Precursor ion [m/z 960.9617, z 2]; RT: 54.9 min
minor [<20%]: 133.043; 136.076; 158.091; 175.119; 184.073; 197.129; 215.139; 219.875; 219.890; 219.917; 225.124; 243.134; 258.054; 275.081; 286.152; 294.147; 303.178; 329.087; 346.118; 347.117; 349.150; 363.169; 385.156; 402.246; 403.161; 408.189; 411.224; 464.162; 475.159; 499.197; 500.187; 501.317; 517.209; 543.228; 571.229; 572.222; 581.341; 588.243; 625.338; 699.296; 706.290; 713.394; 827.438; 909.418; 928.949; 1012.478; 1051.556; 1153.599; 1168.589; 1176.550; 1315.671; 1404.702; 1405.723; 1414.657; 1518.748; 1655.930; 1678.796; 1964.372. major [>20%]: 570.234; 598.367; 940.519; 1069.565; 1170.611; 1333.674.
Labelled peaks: 598.367 is y5, 1170.611 is y10, 1333.674 is y11, 570.234 is b5-H2O, 940.519 is y8, 1069.565 is y9, 275.081 is int(C[Carbamidomethyl]N), 827.438 is y7, 346.118 is int(C[Carbamidomethyl]NA), 303.178 is y2, 133.043 is imm C(cam), 1404.702 is y12, 215.139 is a2, 385.156 is b3-H2O, 588.243 is b5, 402.246 is y3, 1518.748 is y13, 175.119 is y1, 713.394 is y6, 136.076 is imm Y, 197.129 is int(PV), 403.161 is b3, 225.124 is b2-H2O, 581.341 is y5-NH3, 243.134 is b2, 499.197 is b4-H2O, 1051.556 is y9-H2O, 1678.796 is y14, 349.150 is int(NAY), 1315.671 is y11-H2O, 286.152 is y2-NH3, 158.091 is y1-NH3, 501.317 is y4, 411.224 is int(DPVV), 517.209 is b4
Peptide call: EIC[Carbamidomethyl]NAYTELNDPVVQR [confident]
Modifications: carbamidomethylation on C3
Mass error: +2.1 ppm
Observed mass: 1919.909 Da

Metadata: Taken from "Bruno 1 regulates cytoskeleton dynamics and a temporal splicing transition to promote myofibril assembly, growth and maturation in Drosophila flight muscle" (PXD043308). The origin of the sample is Drosophila melanogaster. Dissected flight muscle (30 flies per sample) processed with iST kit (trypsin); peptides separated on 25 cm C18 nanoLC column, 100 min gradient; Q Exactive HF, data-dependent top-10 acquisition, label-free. Recorded for this sample: material: flight muscle. Proteins were subjected to digestion with trypsin. Instrument = Q Exactive HF; fragmentation = HCD.